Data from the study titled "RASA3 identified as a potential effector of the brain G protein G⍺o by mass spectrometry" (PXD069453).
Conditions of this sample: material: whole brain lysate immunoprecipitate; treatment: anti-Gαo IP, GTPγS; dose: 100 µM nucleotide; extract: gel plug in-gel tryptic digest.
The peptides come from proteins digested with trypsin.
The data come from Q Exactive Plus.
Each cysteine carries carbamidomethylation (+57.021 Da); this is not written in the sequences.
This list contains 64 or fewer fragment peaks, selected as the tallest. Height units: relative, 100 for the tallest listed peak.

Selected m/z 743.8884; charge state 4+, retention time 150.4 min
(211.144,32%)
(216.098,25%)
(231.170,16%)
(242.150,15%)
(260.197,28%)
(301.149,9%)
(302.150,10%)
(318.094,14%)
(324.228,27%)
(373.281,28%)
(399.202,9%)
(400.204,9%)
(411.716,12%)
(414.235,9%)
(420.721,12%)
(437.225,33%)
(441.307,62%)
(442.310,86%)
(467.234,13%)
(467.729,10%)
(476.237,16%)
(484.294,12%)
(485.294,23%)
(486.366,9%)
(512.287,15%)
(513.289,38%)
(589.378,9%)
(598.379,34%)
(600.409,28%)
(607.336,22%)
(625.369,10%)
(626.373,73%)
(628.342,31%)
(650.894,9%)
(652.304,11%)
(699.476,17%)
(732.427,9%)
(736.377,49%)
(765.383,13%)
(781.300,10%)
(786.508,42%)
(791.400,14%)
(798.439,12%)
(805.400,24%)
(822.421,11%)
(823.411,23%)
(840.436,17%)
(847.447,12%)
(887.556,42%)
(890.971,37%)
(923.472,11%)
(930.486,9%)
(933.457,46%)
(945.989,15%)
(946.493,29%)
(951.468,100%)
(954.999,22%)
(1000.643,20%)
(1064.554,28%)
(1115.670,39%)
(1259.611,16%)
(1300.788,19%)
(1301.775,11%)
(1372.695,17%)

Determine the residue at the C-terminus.
Lysine (K).

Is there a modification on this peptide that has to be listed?
Modifications to report: none.

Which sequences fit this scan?
WLHGLESQIQSDDYGKDLTSVNILLK
Conf.: secure, 99%

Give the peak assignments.
951.468	b8
736.377	b6
933.457	b8-H2O
887.556	y8
786.508	y7
1115.670	y10
890.971	y16++
437.225	b3
946.493	y17-NH3++
1064.554	b9
260.197	y2
600.409	y5
373.281	y3
216.098	internal SQ
805.400	b7-H2O
823.411	b7
607.336	b5
954.999	y17++
1000.643	y9
1300.788	y12
699.476	y6
476.237	b8++
242.150	internal QI
945.989	y17-H2O++
318.094	internal SDD
467.234	b8-H2O++
847.447	y15++
923.472	a8
467.729	b8-NH3++
486.366	y4
732.427	y13++
650.894	y12++
414.235	internal GKDL
301.149	internal GKD

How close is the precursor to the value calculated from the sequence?
The m/z should be 743.8896 in theory, so the error is -1.5 ppm.

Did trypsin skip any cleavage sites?
Yes, 1; the enzyme did not cut after K16.

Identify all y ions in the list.
y2, y3, y4, y5, y6, y7, y8, y9, y10, y12, y13, y15, y16 and y17.

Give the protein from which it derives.
Spectrin beta chain, non-erythrocytic 1 (Sptbn1, Q62261), residues 1395 to 1420.